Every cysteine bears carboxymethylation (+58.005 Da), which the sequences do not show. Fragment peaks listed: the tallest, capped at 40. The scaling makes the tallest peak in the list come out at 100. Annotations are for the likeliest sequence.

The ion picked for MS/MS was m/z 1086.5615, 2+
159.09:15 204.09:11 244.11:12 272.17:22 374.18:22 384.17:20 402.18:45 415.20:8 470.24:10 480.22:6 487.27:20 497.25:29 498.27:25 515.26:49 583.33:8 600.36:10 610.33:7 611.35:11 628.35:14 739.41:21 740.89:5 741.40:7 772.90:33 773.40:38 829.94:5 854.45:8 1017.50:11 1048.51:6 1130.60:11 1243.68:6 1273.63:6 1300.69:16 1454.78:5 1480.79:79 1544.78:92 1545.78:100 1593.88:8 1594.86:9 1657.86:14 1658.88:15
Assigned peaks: Imm-W at 159.09, int. GW at 244.11, y2 at 272.17, a4 at 374.18, b4-H2O at 384.17, b4 at 402.18, a5 at 487.27, b5-H2O at 497.25, y4 at 498.27, b5 at 515.26, a6 at 600.36, b6-H2O at 610.33, y5 at 611.35, b6 at 628.35, y6 at 739.41, y13++ at 772.90, y13++ M+1 at 773.40, y7 at 854.45, y8 at 1017.50, y9 at 1130.60, y10 at 1243.68, y11 at 1300.69, y13-CH4SO at 1480.79, y13 at 1544.78, y13 M+1 at 1545.78, y14-CH4SO at 1593.88, y14 at 1657.86, y14 M+1 at 1658.88
Call: SAGWIIPM(ox)GLLYDQLPEPR
P(correct): 99%
Backbone bonds with an ion: 12 of 18
Measured neutral mass: 2171.108 Da
Order taken from the database: S1-W4, P7-M8, P16-E17, P18-R19

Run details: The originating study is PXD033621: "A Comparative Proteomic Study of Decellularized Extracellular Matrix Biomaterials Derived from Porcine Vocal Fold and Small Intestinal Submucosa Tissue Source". Species of origin: Sus scrofa. Sample details: material: vocal fold; treatment: decellularized. Digestion protease: trypsin. Note that the instrument was Orbitrap Fusion.